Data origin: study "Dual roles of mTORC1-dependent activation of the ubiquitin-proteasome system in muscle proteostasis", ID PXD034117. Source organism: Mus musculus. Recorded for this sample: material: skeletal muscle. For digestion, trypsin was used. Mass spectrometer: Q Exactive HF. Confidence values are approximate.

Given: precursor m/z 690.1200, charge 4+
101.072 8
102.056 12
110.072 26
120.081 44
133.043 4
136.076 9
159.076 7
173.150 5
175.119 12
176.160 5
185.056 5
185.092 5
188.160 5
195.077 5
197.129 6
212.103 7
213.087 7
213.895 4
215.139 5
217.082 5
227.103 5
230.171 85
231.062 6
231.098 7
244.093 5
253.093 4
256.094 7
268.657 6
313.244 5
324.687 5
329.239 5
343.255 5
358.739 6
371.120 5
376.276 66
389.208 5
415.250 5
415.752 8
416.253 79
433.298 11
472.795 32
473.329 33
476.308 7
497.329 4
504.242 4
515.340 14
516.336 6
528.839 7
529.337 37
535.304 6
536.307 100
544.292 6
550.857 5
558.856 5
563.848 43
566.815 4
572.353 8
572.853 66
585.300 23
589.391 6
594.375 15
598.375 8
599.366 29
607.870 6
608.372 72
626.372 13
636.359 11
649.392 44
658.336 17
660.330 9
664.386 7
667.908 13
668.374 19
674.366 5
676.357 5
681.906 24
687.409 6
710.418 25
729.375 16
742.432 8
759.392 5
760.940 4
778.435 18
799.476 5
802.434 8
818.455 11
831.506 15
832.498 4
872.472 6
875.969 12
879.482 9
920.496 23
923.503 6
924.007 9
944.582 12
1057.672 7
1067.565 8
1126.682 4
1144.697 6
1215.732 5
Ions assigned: 376.276 y1 +K[TMT6plex], 536.307 y2 +C[Carbamidomethyl], 268.657 y2(2+), 649.392 y3 +I, 778.435 y4 +E, 879.482 y5 +T, 358.739 b2(2+) +[TMT6plex]-K[TMT6plex]E, 831.506 b3 +D, 416.253 b3(2+), 944.582 b4 +L, 472.795 b4(2+), 1057.672 b5 +I, 529.337 b5(2+), 1144.697 b6 +S, 572.853 b6(2+), 1215.732 b7 +A, 608.372 b7(2+), 681.906 b8(2+) +F, 710.418 b9(2+) +G, 760.940 b10(2+) +T, 818.455 b11(2+) +D, 875.969 b12(2+) +D, 1126.682 b6-H2O, 563.848 b6-H2O(2+), 599.366 b7-H2O(2+), 159.076 SA internal, 213.087 TE-H2O internal, 217.082 TD internal, 231.062 DD internal, 231.098 TE internal, 244.093 DQ internal, 101.072 immonium Q, 102.056 immonium E, 120.081 immonium F, 133.043 immonium C(cam), 230.171 whole tag
Top candidate: [TMT6plex]-K[TMT6plex]EDLISAFGTDDQTEIC[Carbamidomethyl]K[TMT6plex]
Confidence: secure
Mods: a TMT 6/10/11-plex tag on the N-terminus, a TMT 6/10/11-plex tag on K1, carbamidomethylation on C17 and a TMT 6/10/11-plex tag on K18 | Theoretical neutral mass: 2756.4511 Da | Intensity explained: 63% | Bonds covered: 16 of 17 | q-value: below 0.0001 | Source protein: Ribosome maturation protein SBDS (Sbds, P70122) | Residues: 68-85 | Taxon: Mus musculus | Neutral mass: 2756.451 Da | Order not fixed by the main ion series: K1-E2